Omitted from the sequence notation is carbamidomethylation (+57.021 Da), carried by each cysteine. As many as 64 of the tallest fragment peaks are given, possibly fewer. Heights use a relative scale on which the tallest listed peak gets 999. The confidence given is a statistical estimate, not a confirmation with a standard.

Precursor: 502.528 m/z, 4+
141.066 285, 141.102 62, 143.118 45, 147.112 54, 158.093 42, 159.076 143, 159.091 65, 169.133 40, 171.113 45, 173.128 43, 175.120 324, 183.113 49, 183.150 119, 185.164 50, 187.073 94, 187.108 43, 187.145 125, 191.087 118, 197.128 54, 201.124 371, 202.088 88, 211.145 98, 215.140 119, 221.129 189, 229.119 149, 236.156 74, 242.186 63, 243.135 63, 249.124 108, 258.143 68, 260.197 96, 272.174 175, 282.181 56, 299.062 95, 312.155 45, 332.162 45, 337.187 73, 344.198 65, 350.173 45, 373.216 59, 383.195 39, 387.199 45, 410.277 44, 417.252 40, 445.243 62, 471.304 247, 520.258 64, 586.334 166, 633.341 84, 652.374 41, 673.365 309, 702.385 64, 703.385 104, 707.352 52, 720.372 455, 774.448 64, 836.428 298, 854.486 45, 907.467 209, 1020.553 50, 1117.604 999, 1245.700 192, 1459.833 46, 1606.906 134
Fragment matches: y1 at 175.120, y2 at 272.174, y4 at 471.304, y4²⁺ at 236.156, y5 at 586.334, y6 at 673.365, y6²⁺ at 337.187, y7 at 836.428, y8 at 907.467, y9 at 1020.553, y10 at 1117.604, y11 at 1245.700, y13 at 1459.833, y14 at 1606.906, y15²⁺ at 854.486, b2 at 187.073, y1-NH3 at 158.093, b4-H2O at 383.195, b13-H2O²⁺ at 702.385, a2 at 159.076, int. PL-CO at 183.150, int. LT-CO at 187.145, int. LT-H2O at 197.128, int. DL-CO at 201.124, int. PL at 211.145, int. LT at 215.140, int. TF-CO at 221.129, int. DL at 229.119, int. LK at 242.186, int. TF at 249.124, int. PLA at 282.181, int. TFT-H2O at 332.162, int. TFT at 350.173, int. KPLA at 410.277
Candidates:
1. ADLTFTLKPLAYSDAKPR [99%]
Modifications: none
Share of listed intensity explained: 68%
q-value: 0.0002
Protein: phospholipase C (plcN2, A0ABY3YY99)
Position in protein: 640-657

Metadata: Organism: Streptomyces rimosus subsp. rimosus. Protease used: trypsin. The spectra were recorded on Q Exactive HF. Fragment m/z values are singly charged equivalents where a charge could be assigned, and as recorded otherwise.